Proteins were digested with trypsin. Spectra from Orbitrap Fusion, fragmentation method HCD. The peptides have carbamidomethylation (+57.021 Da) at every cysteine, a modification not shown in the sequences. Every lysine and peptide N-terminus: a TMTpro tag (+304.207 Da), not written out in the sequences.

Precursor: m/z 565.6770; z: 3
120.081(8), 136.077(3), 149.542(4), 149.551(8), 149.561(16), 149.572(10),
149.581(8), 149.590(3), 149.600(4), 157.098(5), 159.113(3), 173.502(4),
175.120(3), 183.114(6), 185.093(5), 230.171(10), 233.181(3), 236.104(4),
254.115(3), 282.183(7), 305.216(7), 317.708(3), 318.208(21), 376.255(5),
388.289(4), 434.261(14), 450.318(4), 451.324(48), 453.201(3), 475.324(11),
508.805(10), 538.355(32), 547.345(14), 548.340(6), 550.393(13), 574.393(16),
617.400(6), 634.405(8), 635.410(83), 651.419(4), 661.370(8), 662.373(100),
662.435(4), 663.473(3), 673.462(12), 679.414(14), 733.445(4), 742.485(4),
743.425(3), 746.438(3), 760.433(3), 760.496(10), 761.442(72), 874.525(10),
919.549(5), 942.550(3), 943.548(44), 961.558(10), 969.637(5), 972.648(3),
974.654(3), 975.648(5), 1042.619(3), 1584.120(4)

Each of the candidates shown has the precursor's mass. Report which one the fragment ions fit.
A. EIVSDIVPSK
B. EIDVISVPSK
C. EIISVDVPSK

EIDVISVPSK, option B. b and y ions that find a matching peak: 8 for A, 10 for B and 7 for C.

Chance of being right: 0.99
What each peak is: internal PS-CO (157.098); internal PS (185.093); whole tag (305.216); y3^2 (318.208); b1 (434.261); y1 (451.324); y2 (538.355); b2 (547.345); y3-H2O (617.400); y3 (635.410); b3 (662.373); a4 (733.445); b4-H2O (743.425); b4 (761.442); b5 (874.525); b6-H2O (943.548); b6 (961.558); b7-H2O (1042.619)